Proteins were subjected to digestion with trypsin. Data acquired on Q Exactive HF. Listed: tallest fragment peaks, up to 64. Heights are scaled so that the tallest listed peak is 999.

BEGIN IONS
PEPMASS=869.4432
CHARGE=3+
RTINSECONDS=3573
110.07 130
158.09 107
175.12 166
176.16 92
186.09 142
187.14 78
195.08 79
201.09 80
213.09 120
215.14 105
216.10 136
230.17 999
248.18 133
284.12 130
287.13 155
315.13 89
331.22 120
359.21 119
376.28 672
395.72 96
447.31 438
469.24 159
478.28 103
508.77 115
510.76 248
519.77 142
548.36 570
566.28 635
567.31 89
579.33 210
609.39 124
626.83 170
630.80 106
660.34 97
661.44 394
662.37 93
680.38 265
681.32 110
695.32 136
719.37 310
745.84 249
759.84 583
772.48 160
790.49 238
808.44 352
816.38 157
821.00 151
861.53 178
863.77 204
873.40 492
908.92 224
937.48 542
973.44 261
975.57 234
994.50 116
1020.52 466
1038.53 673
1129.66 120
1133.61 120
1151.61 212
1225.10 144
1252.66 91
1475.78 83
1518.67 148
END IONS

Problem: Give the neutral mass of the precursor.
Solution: 2605.308 Da, which is the difference m/z − 1.00728 multiplied by 3.

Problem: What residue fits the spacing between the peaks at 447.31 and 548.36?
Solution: Gap of 101.05 observed, consistent with residue mass 101.05 for threonine (T).

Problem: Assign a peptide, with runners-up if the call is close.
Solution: {"[TMT6plex]-EATERAEDEEEINAELTAK[TMT6plex]": "99%"}

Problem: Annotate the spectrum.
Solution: y1+ at 376.28; y2+ at 447.31; y3+ at 548.36; y4+ at 661.44; y5+ at 790.49; y6+ at 861.53; y7+ at 975.57; y11+ at 1475.78; b1+ at 359.21; b4+ at 660.34; b7++ at 508.77; b8++ at 566.28; b9++ at 630.80; b10++ at 695.32; b11+ at 1518.67; b11++ at 759.84; b12++ at 816.38; b13++ at 873.40; b14++ at 908.92; b15++ at 973.44; y5-H2O+ at 772.48; a1+ at 331.22; p-NH3+++ at 863.77; int NA-CO at 158.09; int NA at 186.09; int LT-CO at 187.14; int AE at 201.09; int LT at 215.14; int NAE at 315.13; tag ion at 230.17

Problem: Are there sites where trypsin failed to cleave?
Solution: 1, located after R5.

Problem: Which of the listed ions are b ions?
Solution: b1, b4, b7, b8, b9, b10, b11, b12, b13, b14 and b15.